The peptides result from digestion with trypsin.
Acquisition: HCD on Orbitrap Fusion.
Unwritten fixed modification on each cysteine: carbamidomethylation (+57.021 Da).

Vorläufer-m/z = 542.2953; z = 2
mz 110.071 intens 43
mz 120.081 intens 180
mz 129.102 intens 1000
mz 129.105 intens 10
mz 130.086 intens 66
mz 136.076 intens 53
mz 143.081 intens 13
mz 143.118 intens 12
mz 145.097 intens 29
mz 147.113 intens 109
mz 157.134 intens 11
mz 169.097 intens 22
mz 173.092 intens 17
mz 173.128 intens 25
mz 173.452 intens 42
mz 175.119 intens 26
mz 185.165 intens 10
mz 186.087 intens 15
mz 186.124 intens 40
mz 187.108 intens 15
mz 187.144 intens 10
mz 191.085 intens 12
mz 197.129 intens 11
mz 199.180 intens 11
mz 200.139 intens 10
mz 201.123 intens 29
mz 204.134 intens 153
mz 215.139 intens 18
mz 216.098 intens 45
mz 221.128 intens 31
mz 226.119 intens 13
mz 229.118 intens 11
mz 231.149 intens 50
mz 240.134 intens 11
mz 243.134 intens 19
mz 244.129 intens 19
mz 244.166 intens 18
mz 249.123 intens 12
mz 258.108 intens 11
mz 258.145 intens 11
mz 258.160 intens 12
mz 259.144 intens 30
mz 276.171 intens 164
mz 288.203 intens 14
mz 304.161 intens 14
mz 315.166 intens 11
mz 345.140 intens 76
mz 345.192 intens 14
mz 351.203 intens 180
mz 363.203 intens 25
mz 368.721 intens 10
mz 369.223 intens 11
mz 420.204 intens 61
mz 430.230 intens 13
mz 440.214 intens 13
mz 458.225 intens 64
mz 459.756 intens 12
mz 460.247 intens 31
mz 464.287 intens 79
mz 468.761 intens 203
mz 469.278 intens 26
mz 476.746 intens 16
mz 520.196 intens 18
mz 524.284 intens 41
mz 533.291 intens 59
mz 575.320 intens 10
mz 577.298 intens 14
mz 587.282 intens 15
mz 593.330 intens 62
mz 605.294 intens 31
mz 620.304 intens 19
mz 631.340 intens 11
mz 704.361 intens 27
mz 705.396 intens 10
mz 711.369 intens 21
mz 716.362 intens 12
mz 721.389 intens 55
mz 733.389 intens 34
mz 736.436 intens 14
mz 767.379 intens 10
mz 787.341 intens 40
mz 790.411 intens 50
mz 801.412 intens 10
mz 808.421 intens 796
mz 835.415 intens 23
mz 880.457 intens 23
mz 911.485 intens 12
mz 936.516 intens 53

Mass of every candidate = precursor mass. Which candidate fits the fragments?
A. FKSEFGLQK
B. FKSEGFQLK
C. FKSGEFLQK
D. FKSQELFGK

FKSQELFGK, listed as D.

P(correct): 0.99
Peak identities: y1 = 147.113 | y2 = 204.134 | y3 = 351.203 | y4 = 464.287 | y5 = 593.330 | y6 = 721.389 | y7 = 808.421 | y8 = 936.516 | y8(2+) = 468.761 | b2 = 276.171 | b3 = 363.203 | b5 = 620.304 | b6 = 733.389 | b7 = 880.457 | y1-18 = 129.102 | y1-17 = 130.086 | y2-18 = 186.124 | y2-17 = 187.108 | y5-18 = 575.320 | y6-17 = 704.361 | y7-18 = 790.411 | y8-18(2+) = 459.756 | y8-17(2+) = 460.247 | b2-18 = 258.160 | b2-17 = 259.144 | b3-18 = 345.192 | b6-17 = 716.362 | a6 = 705.396 | precursor-18(2+) = 533.291 | int(EL-28) = 215.139 | int(SQ) = 216.098 | int(EL) = 243.134 | int(QE) = 258.108 | int(SQE) = 345.140 | int(SQEL) = 458.225 | Imm-F = 120.081